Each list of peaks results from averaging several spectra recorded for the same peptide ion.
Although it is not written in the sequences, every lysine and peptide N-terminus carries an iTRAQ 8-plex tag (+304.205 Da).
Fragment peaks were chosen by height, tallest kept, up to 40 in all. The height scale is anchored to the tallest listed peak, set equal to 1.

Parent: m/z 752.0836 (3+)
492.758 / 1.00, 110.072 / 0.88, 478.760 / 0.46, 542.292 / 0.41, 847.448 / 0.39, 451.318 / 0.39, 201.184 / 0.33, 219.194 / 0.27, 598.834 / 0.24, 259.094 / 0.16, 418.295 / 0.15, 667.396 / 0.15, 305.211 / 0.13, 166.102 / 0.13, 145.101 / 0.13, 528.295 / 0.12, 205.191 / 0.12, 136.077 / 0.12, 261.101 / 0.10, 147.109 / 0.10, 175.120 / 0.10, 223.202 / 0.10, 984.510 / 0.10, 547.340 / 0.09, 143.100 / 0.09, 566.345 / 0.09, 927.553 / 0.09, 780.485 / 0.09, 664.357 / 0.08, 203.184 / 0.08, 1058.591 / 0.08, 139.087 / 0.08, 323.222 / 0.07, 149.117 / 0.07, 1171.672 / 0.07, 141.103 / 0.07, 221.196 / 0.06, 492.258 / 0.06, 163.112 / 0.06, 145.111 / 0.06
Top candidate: IEQGDHVIMFLTDK
Chance of being right: 99%
Also possible: n/a
Modified residues: only the fixed ones
Molecular formula: C87[13C]14H164N24[15N]2O29S
Calculated monoisotopic mass: 2253.2289 Da
Explained intensity: 60%
Source protein: Trk system potassium uptake protein TrkA (trkA, P0AGI8)
Organism: Escherichia coli
Annotated peaks:
- y1, 451.32
- y2, 566.35
- y3, 667.40
- y4, 780.49
- y5, 927.55
- y6, 1058.59
- y7, 1171.67
- b1, 418.30
- b2, 547.34
- b5, 847.45
- b6, 984.51
- b6++, 492.76
- b7++, 542.29
- b8++, 598.83
- b9++, 664.36
- Imm-H, 110.07
- intact tag, 305.21

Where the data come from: The material is from Escherichia coli. Ions fragmented via HCD.